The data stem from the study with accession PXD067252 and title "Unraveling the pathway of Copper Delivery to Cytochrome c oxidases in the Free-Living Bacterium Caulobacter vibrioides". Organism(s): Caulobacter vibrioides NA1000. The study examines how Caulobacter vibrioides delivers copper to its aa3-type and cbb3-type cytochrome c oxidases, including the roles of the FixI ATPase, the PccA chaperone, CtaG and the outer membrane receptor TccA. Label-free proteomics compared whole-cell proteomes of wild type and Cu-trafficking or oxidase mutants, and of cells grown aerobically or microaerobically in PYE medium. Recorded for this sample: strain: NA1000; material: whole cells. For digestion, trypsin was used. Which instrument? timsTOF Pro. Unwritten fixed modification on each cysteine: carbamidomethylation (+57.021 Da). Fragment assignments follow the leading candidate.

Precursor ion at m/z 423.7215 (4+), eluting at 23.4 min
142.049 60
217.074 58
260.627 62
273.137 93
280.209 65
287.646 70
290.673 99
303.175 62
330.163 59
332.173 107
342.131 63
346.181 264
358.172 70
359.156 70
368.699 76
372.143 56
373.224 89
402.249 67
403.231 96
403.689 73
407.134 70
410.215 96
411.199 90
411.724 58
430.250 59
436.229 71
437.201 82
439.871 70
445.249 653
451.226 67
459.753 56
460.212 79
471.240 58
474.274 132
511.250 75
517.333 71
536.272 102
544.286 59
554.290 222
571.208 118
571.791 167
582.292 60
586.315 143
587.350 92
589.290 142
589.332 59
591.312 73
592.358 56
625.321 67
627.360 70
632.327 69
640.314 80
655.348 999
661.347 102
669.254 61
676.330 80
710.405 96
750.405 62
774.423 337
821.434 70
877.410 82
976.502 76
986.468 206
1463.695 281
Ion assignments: 403.231 [y3] | 474.274 [y4] | 589.290 [y5] | 986.468 [y8] | 571.791 [y9^2] | 640.314 [y10^2]
Possible peptides:
#1 VELAHRPYHDALDR [90%]
Formula: C74H114N24O22
Monoisotopic mass: 1690.8540 Da
Explained intensity: 11%
Bond coverage: 6 of 13
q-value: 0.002
Measured neutral mass: 1690.857 Da
Order taken from the database: V1-A4, P7-H9, L12-R14